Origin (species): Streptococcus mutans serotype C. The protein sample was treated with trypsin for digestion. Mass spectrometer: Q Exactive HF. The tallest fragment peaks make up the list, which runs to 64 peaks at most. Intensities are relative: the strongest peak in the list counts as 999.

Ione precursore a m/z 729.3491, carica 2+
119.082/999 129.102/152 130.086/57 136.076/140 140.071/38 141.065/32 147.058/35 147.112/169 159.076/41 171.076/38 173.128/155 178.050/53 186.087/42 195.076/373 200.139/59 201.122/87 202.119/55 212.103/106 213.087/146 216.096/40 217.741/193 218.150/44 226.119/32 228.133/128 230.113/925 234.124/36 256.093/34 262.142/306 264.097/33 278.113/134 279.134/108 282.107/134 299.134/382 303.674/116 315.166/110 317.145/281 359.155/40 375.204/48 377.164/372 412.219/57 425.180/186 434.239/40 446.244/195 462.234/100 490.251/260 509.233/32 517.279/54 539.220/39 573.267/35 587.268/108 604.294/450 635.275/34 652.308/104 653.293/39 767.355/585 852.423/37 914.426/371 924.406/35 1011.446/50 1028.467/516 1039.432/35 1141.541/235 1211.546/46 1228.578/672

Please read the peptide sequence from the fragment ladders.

The precursor appears at m/z 729.3491 with charge 2+; its neutral mass is 1456.684 Da.

y series from the C-terminal end, starting value H2O + H+ (19.018):
y1 147.112: +128.094 = K
y2 262.142: +115.030 = D
y3 377.164: +115.022 = D
y4 490.251: +113.087 = L/I
y5 604.294: +114.043 = N
y6 767.355: +163.061 = Y
y7 914.426: +147.071 = F
y8 1028.467: +114.041 = N
y9 1141.541: +113.074 = L/I
y10 1228.578: +87.037 = S
Last y ion to MH+: 229.11 = maybe Q + T; order not shown

From a start of one proton (1.007), the b ions read from the N-terminal end:
b2 230.113: +229.106 = maybe Q + T; order not shown
b3 317.145: +87.032 = S

Sequence with mass gaps: [229.106 Da]SLNFYNLDDK. Read L as L or I.

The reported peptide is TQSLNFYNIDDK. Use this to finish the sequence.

Gap 229.106 -> TQ (229.106)
Calculated mass 1456.683 Da; observed 1456.684 Da.

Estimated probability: 99%
Marked peaks: 129.102: y1-H2O | 130.086: y1-NH3 | 136.076: Imm-Y | 147.112: y1 | 173.128: internal-SL-CO | 200.139: internal-LN-CO | 201.122: internal-SL | 202.119: a2 | 212.103: b2-H2O | 213.087: b2-NH3 | 216.096: internal-QS | 228.133: internal-LN | 230.113: b2 | 262.142: y2 | 278.113: internal-YN | 299.134: b3-H2O | 315.166: internal-SLN | 317.145: b3 | 359.155: y3-H2O | 375.204: internal-LNF | 377.164: y3 | 412.219: b4-H2O | 425.180: internal-NFY | 462.234: internal-SLNF | 490.251: y4 | 539.220: internal-NFYN | 587.268: y5-NH3 | 604.294: y5 | 767.355: y6 | 914.426: y7 | 1011.446: y8-NH3 | 1028.467: y8 | 1141.541: y9 | 1211.546: y10-NH3 | 1228.578: y10